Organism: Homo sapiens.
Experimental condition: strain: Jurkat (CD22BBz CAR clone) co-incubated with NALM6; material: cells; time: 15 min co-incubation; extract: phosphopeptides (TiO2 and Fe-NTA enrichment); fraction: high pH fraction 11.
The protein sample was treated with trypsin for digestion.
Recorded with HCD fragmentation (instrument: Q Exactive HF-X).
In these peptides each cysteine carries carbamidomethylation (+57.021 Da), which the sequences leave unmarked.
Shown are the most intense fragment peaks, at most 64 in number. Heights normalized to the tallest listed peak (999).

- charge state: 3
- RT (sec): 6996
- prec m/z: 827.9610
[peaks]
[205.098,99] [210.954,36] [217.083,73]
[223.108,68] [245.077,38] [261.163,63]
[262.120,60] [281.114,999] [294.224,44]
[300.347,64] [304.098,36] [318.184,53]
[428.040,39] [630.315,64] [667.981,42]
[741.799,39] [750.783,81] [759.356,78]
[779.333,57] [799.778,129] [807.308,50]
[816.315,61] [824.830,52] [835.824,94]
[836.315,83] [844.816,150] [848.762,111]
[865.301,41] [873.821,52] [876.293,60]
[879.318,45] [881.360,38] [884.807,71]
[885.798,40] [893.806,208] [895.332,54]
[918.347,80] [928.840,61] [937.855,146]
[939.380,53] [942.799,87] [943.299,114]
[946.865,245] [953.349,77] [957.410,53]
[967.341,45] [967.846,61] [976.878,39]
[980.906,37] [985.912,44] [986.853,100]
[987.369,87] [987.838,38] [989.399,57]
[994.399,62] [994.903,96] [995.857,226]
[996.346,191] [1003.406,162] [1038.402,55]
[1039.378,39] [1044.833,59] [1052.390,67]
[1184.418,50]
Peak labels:
| m/z | ion |
|---|---|
| 281.114 | y2 +FD |
| 245.077 | b2 +DE |
| 630.315 | b5 +KKE |
| 759.356 | b6 +E |
| 1184.418 | b9 +S[+79.9663]EE |
| 848.762 | b13++ |
| 942.799 | b15++ +MG |
| 1044.833 | b17++ +FG |
| 957.410 | b8-H3PO4 |
| 799.778 | b13-H3PO4++ |
| 865.301 | b14-H3PO4++ |
| 893.806 | b15-H3PO4++ |
| 967.341 | b16-H3PO4++ |
| 995.857 | b17-H3PO4++ |
| 1052.390 | b18-H3PO4++ |
| 217.083 | a2 |
| 205.098 | int. GF |
| 261.163 | int. LF |
| 262.120 | int. GFG |
| 304.098 | int. DMG |
| 318.184 | int. FGL |
| 943.299 | b15++ isotope |
| 967.846 | b16-H3PO4++ isotope |
Sequences that fit:
1) DEKKEES[+79.9663]EES[+79.9663]DDDMGFGLFD | 99%
Modifications: phosphorylation on S7 and phosphorylation on S10
Formula: C96H142N22O49P2S
Theoretical neutral mass: 2480.8492 Da
Bond coverage: 8 of 19
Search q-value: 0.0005
Protein match: Large ribosomal subunit protein P2 (RPLP2, P05387)
Protein positions: 96-115
Taxon: Homo sapiens